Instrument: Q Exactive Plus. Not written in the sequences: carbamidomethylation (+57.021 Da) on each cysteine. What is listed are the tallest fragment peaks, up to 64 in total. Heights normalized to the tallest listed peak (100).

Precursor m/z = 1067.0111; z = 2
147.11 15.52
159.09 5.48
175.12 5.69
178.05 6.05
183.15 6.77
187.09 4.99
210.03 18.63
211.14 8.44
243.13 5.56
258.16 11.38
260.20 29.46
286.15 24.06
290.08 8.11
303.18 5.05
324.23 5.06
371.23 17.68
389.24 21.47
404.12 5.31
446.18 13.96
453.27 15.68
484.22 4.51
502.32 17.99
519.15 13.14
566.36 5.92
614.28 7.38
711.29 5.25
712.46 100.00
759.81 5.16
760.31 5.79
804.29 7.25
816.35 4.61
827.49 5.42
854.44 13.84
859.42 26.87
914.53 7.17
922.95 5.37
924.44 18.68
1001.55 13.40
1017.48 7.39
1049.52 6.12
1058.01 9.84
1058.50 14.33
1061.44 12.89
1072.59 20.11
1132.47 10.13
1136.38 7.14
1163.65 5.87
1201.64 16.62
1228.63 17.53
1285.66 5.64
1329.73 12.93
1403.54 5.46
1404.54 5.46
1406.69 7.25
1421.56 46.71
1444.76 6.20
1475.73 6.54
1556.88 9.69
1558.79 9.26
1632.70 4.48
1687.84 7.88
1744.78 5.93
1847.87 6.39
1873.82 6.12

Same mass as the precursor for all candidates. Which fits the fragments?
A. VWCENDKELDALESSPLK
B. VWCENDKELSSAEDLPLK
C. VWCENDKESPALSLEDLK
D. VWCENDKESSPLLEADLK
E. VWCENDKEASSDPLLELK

Answer E: VWCENDKEASSDPLLELK. Tally of matched b and y ions: 16 for A, 16 for B, 16 for C, 16 for D and 28 for E.

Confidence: almost certain, 99%
What each peak is:
147.11 → y1
159.09 → immonium W
183.15 → int. PL-CO
211.14 → int. PL
243.13 → int. LE
258.16 → a2
260.20 → y2
286.15 → b2
290.08 → int. CE
324.23 → int. PLL
371.23 → y3-H2O
389.24 → y3
404.12 → int. CEN
446.18 → b3
453.27 → int. PLLE
502.32 → y4
519.15 → int. CEND
566.36 → int. PLLEL
711.29 → b12^2
712.46 → y6
759.81 → b13^2
760.31 → b13^2 M+1
804.29 → b6
816.35 → b14^2
827.49 → y7
914.53 → y8
924.44 → y16^2
1001.55 → y9
1017.48 → y17^2
1058.01 → parent-H2O^2
1058.50 → parent-NH3^2
1061.44 → b8
1072.59 → y10
1132.47 → b9
1201.64 → y11
1329.73 → y12
1403.54 → b12-H2O
1404.54 → b12-NH3
1421.56 → b12
1444.76 → y13
1558.79 → y14
1687.84 → y15
1744.78 → b15
1847.87 → y16
1873.82 → b16